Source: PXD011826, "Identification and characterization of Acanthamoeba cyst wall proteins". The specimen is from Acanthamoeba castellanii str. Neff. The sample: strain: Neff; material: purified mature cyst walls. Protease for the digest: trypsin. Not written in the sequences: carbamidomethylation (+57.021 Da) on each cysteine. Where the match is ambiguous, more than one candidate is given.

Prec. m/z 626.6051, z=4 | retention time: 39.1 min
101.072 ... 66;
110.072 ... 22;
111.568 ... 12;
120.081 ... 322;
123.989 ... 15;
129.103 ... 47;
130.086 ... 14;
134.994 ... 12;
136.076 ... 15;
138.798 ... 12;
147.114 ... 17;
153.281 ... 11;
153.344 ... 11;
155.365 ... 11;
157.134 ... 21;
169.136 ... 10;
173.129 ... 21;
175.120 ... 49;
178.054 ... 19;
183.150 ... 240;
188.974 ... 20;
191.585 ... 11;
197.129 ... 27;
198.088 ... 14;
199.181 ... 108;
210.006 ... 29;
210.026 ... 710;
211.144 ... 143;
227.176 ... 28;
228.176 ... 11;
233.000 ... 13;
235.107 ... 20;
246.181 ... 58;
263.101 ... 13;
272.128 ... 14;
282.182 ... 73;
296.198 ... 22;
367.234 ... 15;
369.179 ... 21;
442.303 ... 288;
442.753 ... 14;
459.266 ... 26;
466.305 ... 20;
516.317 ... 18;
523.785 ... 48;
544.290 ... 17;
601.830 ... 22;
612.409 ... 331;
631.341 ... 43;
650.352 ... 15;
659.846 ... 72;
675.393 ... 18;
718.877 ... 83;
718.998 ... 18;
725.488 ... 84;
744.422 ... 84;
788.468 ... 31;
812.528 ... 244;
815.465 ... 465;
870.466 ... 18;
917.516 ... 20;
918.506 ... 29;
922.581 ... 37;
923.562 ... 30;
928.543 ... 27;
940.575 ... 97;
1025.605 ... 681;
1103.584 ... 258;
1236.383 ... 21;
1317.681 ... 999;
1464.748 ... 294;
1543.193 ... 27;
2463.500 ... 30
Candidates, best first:
1) HGKPIAALEEGVDFVQSLGLPVVK, confident
Chemical formula: C115H187N29O33; Error: +2.7 ppm; Intensity explained: 59%; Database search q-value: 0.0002; Source protein: Catalase (ACA1_014370, L8GNF3); Residues: 653-676; Species: Acanthamoeba castellanii; Measured neutral mass: 2502.391 Da; Stretches of unproven order: H1-A7
Peak identities: imm. Q = 101.072; imm. H = 110.072; imm. F = 120.081; y1-H2O+ = 129.103; y1-NH3+ = 130.086; y1+ = 147.114; y3++ = 173.129; internal PI-CO = 183.150; internal PV = 197.129; internal PI = 211.144; internal DF-CO = 235.107; y2+ = 246.181; internal DF = 263.101; internal PIA = 282.182; internal PVV = 296.198; internal GLPV = 367.234; y4+ = 442.303; b9++ = 459.266; internal PIAAL = 466.305; b10++ = 523.785; b12++ = 601.830; y6+ = 612.409; b18+++ = 631.341; b19+++ = 650.352; b7+ = 675.393; y7+ = 725.488; b8+ = 788.468; y8+ = 812.528; b9+ = 917.516; y9-H2O+ = 922.581; y9-NH3+ = 923.562; y9+ = 940.575; b11+ = 1103.584; b13+ = 1317.681; b14+ = 1464.748